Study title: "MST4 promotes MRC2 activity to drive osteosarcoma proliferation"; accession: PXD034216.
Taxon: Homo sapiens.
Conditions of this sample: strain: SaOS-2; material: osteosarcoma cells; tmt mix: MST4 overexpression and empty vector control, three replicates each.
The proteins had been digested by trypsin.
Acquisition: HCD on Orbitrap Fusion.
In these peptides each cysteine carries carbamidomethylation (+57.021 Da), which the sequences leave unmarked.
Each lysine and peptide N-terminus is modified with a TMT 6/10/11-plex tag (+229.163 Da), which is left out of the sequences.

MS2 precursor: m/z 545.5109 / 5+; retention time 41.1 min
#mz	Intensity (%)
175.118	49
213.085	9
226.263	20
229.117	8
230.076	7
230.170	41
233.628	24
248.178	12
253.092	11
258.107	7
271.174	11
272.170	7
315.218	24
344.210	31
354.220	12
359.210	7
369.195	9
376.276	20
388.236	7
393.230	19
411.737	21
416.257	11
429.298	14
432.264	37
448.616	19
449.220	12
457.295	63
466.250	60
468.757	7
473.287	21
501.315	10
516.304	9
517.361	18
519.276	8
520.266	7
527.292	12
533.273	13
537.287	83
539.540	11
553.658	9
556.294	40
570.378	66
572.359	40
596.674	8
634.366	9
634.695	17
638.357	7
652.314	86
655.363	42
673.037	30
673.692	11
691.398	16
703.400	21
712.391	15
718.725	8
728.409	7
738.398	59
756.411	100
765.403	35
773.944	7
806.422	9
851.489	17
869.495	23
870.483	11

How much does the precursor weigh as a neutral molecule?
2722.518 Da, obtained as 5 × (m/z − 1.00728).

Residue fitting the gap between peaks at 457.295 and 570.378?
The distance between the peaks is 113.083, which fits the residue mass of leucine or isoleucine (L/I), 113.084.

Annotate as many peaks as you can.
y1+ = 175.118; y2+ = 272.170; y3++ = 315.218; y7+++ = 448.616; y10+++ = 553.658; y11+++ = 596.674; y12+++ = 634.695; y13+++ = 673.037; y14+++ = 718.725; y15+++ = 756.411; b1+ = 344.210; b2+ = 457.295; b3+ = 570.378; b4++ = 354.220; b5++ = 411.737; b6++ = 468.757; b7++ = 533.273; b11-H2O++ = 738.398; a2+ = 429.298; cleaved tag = 230.170

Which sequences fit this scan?
NLLHDNELSDLKEDKPR
Confidence: firm

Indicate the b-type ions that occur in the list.
b1, b2, b3, b4, b5, b6 and b7.

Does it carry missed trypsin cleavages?
missed=1; after K12.